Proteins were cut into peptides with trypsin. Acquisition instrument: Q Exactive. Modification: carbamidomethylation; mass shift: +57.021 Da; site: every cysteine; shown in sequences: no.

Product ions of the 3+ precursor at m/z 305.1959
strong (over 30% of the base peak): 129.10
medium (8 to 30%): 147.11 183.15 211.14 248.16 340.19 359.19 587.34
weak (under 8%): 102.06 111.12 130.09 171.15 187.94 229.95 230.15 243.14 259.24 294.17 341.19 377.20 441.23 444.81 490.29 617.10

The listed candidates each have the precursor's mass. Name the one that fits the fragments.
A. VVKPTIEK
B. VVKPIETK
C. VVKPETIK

B; VVKPIETK. For the b and y ions, the match counts are 4 for A, 6 for B and 4 for C.

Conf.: 99%
Peak labels: y1-H2O 129.10, y5 587.34, y3-H2O 359.19, int. PIE 340.19, y2 248.16, y1 147.11, y1-NH3 130.09, a2 171.15, y3 377.20, y4 490.29, y5²⁺ 294.17, int. PIET 441.23, immonium E 102.06, y2-H2O 230.15